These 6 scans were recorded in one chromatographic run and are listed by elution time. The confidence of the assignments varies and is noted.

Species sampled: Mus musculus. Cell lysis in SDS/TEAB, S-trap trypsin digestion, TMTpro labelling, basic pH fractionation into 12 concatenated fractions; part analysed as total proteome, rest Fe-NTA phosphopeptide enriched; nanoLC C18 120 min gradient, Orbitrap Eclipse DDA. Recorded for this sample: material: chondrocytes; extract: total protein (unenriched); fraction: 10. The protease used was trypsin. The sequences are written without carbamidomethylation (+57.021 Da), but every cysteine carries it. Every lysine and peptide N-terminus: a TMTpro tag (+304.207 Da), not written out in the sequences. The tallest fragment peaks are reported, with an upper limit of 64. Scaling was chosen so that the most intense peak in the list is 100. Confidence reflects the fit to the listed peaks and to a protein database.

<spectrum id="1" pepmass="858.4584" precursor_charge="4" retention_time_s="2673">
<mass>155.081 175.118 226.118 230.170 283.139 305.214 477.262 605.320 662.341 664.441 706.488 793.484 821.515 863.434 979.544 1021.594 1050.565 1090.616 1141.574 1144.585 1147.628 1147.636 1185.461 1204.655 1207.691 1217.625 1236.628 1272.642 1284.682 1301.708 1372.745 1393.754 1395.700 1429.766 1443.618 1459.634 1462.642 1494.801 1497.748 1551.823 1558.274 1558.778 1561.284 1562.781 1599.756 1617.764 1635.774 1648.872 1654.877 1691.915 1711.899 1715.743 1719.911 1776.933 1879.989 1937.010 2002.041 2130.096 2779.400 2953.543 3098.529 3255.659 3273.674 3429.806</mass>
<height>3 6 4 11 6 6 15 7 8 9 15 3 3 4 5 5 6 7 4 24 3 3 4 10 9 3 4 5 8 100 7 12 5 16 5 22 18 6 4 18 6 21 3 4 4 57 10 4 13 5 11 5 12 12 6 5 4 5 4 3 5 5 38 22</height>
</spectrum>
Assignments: y(1) +R (175.118), y(3) +GK (664.441), y(4) +E (793.484), y(6) +GE (979.544), y(8) +PA (1147.636), y(9) +G (1204.655), y(10) +P (1301.708), y(11) +A (1372.745), y(12) +G (1429.766), y(14) +PQ (1654.877), y(15) +G (1711.899), y(17) +PA (1879.989), y(18) +G (1937.010), b(2) +GD (477.262), b(3) +Q (605.320), b(4) +G (662.341), b(6) +P(+15.99)K (1207.691), b(8) +GE (1393.754), b(9) +T (1494.801), b(10) +G (1551.823), b(11) +P (1648.872), b(12) +A (1719.911), b(13) +G (1776.933), b(15) +PQ (2002.041), b(17) +GA (2130.096), y(10)-NH3 (1284.682), b(21)-H2O++ (1217.625), a(12) (1691.915), GP internal (155.081), PQ internal (226.118), GPQ internal (283.139), intact tag (305.214)
Peptide candidates:
- GDQGP(+15.99)KGETGPAGPQGAPGPAGEEGKR: fairly high, 90%

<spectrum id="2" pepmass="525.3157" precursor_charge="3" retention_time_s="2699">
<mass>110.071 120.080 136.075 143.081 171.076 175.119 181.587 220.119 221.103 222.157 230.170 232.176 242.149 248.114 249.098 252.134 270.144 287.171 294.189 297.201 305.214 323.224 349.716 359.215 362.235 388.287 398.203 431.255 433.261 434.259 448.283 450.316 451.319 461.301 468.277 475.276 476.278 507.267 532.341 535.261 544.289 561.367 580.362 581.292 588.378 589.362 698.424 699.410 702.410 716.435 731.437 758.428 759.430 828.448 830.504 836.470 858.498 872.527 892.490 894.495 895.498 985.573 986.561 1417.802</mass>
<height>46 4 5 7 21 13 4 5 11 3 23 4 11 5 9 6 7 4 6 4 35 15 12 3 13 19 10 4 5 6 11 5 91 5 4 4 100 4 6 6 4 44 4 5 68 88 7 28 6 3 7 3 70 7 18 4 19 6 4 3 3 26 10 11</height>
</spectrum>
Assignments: y(1) +K (451.319), y(2) +H (588.378), y(3) +Q (716.435), y(5) +GV (872.527), y(6) +P(+15.99) (985.573), b(1) +G (362.235), b(2) +N (476.278), b(3) +L (589.362), b(4) +P(+15.99) (702.410), b(5) +G (759.430), b(6) +V (858.498), b(7) +Q (986.561), y(3)-H2O (698.424), y(3)-NH3 (699.410), a(2) (448.283), a(3) (561.367), a(5) (731.437), a(6) (830.504), P(+15.99)G-CO internal (143.081), P(+15.99)G internal (171.076), P(+15.99)GV internal (270.144), NLP(+15.99)G internal (398.203), P(+15.99)GVQH internal (535.261), immonium H (110.071), intact tag (305.214)
Peptide candidates:
- GNLP(+15.99)GVQHK: fairly high, 90%

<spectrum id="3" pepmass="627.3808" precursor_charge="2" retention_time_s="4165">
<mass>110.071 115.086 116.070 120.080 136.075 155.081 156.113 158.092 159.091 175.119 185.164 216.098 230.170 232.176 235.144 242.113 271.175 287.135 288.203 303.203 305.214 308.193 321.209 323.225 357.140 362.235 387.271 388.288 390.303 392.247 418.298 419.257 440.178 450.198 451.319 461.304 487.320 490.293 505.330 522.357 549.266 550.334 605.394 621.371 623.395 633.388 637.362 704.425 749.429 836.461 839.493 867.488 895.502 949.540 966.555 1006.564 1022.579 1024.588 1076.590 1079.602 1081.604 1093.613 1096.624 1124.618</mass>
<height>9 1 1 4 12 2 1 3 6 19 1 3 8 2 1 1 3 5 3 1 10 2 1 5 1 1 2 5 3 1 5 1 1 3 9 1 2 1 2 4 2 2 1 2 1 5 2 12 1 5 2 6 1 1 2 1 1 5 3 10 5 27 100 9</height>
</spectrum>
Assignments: y(1) +R (175.119), y(2) +I (288.203), y(3) +V (387.271), y(4) +Y (550.334), y(5) +A (621.371), y(6) +Q (749.429), y(7) +S (836.461), b(1) +I (418.298), b(2) +S (505.330), b(3) +Q (633.388), b(4) +A (704.425), b(5) +Y (867.488), b(6) +V (966.555), y(1)-NH3 (158.092), y(2)-NH3 (271.175), b(2)-H2O (487.320), a(1) (390.303), a(3) (605.394), a(5) (839.493), SQA internal (287.135), SQAY internal (450.198), immonium Y (136.075), intact tag (305.214)
Peptide candidates:
- ISQAYVIR: high, 99%

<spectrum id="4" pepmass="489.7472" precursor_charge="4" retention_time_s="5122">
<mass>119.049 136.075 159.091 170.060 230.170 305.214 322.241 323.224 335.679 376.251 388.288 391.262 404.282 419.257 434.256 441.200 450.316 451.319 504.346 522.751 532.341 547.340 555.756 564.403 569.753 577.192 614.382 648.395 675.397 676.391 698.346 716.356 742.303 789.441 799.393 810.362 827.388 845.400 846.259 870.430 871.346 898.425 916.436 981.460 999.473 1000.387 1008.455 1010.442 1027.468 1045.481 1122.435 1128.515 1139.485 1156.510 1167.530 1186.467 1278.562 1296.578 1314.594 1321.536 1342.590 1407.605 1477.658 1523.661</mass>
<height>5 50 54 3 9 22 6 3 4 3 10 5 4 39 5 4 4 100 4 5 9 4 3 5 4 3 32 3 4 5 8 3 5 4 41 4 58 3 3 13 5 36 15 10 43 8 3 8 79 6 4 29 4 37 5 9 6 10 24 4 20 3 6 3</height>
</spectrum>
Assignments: y(1) +K (451.319), y(2) +Y (614.382), y(7) (1296.578), b(1) +N (419.257), b(2) +L (532.341), b(4) +QE(+37.95) (827.388), b(5) +A (898.425), b(6) +E (1027.468), b(7) +E (1156.510), b(8) +W (1342.590), y(7)-H2O (1278.562), y(8)-NH3 (1407.605), b(4)-NH3 (810.362), b(6)-NH3 (1010.442), b(7)-NH3 (1139.485), a(1) (391.262), a(2) (504.346), a(4) (799.393), a(5) (870.430), a(6) (999.473), a(7) (1128.515), a(8) (1314.594), immonium Y (136.075), immonium W (159.091), intact tag (305.214)
Peptide candidates:
- NLQEAEEWYK with a calcium ion in place of two protons (+37.947 Da); the site is not settled: fairly high, 90%

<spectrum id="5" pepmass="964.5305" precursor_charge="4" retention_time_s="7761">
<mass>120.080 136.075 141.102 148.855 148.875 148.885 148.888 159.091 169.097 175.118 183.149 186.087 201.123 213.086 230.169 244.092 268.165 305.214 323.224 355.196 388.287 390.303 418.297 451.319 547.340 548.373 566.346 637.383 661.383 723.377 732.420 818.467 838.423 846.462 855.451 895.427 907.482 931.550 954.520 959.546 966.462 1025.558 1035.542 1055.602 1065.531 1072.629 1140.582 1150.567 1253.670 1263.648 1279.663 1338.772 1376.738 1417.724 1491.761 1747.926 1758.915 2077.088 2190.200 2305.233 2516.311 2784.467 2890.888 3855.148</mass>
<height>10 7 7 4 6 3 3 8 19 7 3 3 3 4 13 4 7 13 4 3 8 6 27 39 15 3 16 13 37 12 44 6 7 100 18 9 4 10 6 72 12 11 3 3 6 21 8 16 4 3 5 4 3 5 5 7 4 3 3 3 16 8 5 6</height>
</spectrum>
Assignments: y(1) +K (451.319), y(2) +D (566.346), y(3) +A (637.383), y(4) +W(+31.99) (855.451), y(5) +V (954.520), y(6) +A (1025.558), y(7) +D (1140.582), y(8) +L (1253.670), y(16) (2516.311), b(1) +I (418.297), b(2) +E (547.340), b(3) +N (661.383), b(4) +A (732.420), b(5) +N (846.462), b(6) +L (959.546), b(7) +I (1072.629), y(4)-NH3 (838.423), b(7)-NH3 (1055.602), a(1) (390.303), a(5) (818.467), a(6) (931.550), PA-CO internal (141.102), PA internal (169.097), NA internal (186.087), PD internal (213.086), EN internal (244.092), PAV internal (268.165), PDDKF internal (907.482), PDDKFQ internal (1035.542), immonium F (120.080), immonium W (159.091), intact tag (305.214)
Peptide candidates:
- IENANLIPAVPDDKFQDLLDAVW(+31.99)ADK: fairly high, 90%

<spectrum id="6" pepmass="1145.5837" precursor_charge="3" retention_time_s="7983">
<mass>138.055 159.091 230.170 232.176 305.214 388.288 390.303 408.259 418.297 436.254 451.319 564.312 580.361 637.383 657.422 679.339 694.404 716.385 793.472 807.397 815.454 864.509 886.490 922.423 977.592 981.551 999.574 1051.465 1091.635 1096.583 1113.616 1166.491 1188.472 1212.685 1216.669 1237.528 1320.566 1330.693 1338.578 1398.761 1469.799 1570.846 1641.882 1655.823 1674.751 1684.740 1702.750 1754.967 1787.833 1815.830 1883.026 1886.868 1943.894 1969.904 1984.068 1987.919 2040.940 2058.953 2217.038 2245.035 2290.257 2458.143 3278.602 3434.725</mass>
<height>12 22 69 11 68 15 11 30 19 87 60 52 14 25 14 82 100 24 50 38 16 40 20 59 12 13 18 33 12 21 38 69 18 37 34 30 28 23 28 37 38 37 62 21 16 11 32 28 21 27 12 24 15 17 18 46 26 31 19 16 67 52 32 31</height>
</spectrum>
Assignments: -
Peptide candidates: no peptide assigned